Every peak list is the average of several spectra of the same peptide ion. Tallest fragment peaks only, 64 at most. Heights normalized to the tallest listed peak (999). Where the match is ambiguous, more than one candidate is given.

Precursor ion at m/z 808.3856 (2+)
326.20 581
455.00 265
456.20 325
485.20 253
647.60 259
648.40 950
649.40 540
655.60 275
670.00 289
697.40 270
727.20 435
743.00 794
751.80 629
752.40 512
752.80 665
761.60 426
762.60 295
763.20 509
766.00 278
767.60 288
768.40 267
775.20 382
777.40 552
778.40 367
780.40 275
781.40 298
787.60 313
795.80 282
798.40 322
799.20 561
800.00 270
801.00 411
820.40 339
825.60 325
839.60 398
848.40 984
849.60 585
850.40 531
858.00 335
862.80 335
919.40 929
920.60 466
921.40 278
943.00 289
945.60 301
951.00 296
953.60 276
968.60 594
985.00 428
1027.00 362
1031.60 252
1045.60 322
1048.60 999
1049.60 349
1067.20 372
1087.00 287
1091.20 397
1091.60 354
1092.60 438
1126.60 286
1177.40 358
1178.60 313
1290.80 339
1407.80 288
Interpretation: IPDLEEAAEYYFR
Probability: 99%
Other candidates: none found
Share of listed intensity explained: 37%; Cleavages seen: 8 of 12; Order taken from the database: I1-D3, Y11-R13
Peak annotations: b3 326.20, y3 485.20, y4 648.40, b6 697.40, y5 777.40, p-H2O^2 799.20, b8 839.60, y6 848.40, y6 M+1 849.60, y7 919.40, y7 M+1 920.60, b9 968.60, y8-NH3 1031.60, y8 1048.60, y8 M+1 1049.60, y9 1177.40, y9 M+1 1178.60, y10 1290.80

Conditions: The sample under study is from Danio rerio. Peptide fragmentation: CID. The fragment scans are low resolution (about ±0.5 m/z).